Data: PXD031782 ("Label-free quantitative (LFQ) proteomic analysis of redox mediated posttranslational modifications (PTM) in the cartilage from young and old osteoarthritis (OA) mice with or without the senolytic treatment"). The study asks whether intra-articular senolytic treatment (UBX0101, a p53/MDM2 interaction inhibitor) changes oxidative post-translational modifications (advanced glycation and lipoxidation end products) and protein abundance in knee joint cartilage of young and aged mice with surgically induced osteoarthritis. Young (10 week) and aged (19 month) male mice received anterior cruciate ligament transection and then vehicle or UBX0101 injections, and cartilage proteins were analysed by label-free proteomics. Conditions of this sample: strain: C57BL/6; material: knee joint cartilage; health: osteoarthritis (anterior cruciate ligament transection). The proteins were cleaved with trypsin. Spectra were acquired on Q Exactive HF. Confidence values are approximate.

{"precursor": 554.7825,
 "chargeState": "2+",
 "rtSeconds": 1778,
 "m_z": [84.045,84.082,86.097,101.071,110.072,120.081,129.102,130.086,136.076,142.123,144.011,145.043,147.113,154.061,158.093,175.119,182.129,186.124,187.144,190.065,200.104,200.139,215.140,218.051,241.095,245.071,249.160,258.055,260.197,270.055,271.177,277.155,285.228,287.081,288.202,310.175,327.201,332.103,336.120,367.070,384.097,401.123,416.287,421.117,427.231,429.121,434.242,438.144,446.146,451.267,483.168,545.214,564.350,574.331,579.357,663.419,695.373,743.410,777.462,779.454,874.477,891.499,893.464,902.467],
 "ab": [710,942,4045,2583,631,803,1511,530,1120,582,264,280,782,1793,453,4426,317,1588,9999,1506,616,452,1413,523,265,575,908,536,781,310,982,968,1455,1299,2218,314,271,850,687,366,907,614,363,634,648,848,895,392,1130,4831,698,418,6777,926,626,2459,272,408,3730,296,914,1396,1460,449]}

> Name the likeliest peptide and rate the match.
1. (+57.02)-C(+57.02)NNVLYIR [0.90]

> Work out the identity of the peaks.
86.10 -> Imm-L/I, 136.08 -> Imm-Y, 158.09 -> y1-NH3, 175.12 -> y1, 190.07 -> a1, 249.16 -> int(LY-CO), 271.18 -> y2-NH3, 277.16 -> int(LY), 288.20 -> y2, 327.20 -> int(NVL), 332.10 -> b2, 429.12 -> b3-NH3, 434.24 -> y3-NH3, 446.15 -> b3, 451.27 -> y3, 545.21 -> b4, 564.35 -> y4, 663.42 -> y5, 777.46 -> y6, 874.48 -> y7-NH3, 891.50 -> y7

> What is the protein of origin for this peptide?
Small nuclear ribonucleoprotein F (Snrpf, P62307), residues 66 to 73.